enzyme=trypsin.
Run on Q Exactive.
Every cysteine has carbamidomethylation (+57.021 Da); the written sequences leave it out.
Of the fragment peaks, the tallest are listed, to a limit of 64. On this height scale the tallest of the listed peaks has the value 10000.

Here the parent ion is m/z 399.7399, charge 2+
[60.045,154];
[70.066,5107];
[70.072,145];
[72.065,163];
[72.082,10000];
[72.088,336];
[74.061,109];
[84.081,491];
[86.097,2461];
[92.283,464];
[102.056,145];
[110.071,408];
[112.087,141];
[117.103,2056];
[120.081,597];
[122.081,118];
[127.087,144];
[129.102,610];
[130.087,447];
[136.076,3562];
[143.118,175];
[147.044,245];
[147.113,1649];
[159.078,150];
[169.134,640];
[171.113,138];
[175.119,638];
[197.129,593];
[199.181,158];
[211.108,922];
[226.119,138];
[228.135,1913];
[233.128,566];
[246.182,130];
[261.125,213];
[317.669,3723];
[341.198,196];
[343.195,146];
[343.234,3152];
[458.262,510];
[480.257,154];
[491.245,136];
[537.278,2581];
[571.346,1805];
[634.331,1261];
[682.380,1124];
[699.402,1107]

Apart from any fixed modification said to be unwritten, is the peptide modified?
Modifications to report: none.

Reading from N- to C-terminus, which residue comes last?
Lysine, i.e. K.

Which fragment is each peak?
immonium P = 70.066; immonium V = 72.082; immonium K-NH3 = 84.081; immonium L/I = 86.097; y1-H2O = 129.102; y1-NH3 = 130.087; y1 = 147.113; internal-PV-CO = 169.134; internal-PV = 197.129; b2-NH3 = 211.108; b2 = 228.135; y2 = 246.182; y6-H2O(2+) = 341.198; y3 = 343.234; y4 = 458.262; y5 = 571.346; y6-NH3 = 682.380; y6 = 699.402

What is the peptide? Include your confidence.
VQLDPVK - almost certain

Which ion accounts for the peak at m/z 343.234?
Assignment for m/z 343.234: y3, i.e. the last 3 residues (PVK), charge 1+.

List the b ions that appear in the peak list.
b2.